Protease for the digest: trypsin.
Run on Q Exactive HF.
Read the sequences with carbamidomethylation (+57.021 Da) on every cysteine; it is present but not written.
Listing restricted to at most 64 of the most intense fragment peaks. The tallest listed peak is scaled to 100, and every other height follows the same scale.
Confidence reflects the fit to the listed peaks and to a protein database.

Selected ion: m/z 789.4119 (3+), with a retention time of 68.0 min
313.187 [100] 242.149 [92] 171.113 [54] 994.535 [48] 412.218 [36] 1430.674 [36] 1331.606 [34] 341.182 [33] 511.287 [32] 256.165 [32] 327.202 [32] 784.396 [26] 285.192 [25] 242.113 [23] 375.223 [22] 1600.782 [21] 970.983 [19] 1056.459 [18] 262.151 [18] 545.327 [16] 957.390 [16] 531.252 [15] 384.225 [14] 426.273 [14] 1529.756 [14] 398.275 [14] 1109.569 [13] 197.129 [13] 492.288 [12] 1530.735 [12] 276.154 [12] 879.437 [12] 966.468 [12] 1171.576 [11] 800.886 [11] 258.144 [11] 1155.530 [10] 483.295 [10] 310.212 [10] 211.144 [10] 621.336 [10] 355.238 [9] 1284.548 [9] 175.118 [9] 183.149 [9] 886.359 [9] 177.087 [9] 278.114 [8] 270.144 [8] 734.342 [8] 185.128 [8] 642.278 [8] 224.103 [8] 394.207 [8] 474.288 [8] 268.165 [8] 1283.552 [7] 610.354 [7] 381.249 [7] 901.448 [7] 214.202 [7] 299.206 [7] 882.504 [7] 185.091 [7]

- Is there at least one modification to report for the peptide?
  Negative.

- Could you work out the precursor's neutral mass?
  Multiplying (m/z − 1.00728) by 3 gives a neutral mass of 2365.214 Da.

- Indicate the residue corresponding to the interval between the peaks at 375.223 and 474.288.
  Gap 99.065: valine (V), residue mass 99.068.

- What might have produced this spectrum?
  AVAALPSGVAVVCCESHIAVVEK 99%

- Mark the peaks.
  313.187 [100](b4) 242.149 [92](b3) 171.113 [54](b2) 994.535 [48](none) 412.218 [36](int. PSGVA) 1430.674 [36](y12) 1331.606 [34](y11) 341.182 [33](int. PSGV) 511.287 [32](int. PSGVAV) 256.165 [32](int. AAL) 327.202 [32](int. GVAV) 784.396 [26](none) 285.192 [25](a4) 242.113 [23](int. PSG) 375.223 [22](y3) 1600.782 [21](y14) 970.983 [19](y18^2) 1056.459 [18](none) 262.151 [18](none) 545.327 [16](y5) 957.390 [16](none) 531.252 [15](none) 384.225 [14](none) 426.273 [14](b5) 1529.756 [14](y13) 398.275 [14](a5) 1109.569 [13](none) 197.129 [13](none) 492.288 [12](none) 1530.735 [12](none) 276.154 [12](y2) 879.437 [12](none) 966.468 [12](none) 1171.576 [11](y10) 800.886 [11](y14^2) 258.144 [11](y2-H2O) 1155.530 [10](none) 483.295 [10](none) 310.212 [10](none) 211.144 [10](int. LP) 621.336 [10](none) 355.238 [9](none) 1284.548 [9](none) 175.118 [9](none) 183.149 [9](int. LP-CO) 886.359 [9](none) 177.087 [9](none) 278.114 [8](none) 270.144 [8](none) 734.342 [8](none) 185.128 [8](int. AL) 642.278 [8](none) 224.103 [8](int. PSG-H2O) 394.207 [8](none) 474.288 [8](y4) 268.165 [8](none) 1283.552 [7](none) 610.354 [7](b7) 381.249 [7](none) 901.448 [7](none) 214.202 [7](none) 299.206 [7](none) 882.504 [7](y8) 185.091 [7](int. PS)

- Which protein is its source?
  Actin-interacting protein 1 (DPMN_067176, A0A9D4BL51), residues 412 to 434.

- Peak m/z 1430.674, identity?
  It is y12 at m/z 1430.674: the last 12 residues (VCCESHIAVVEK), charge 1+.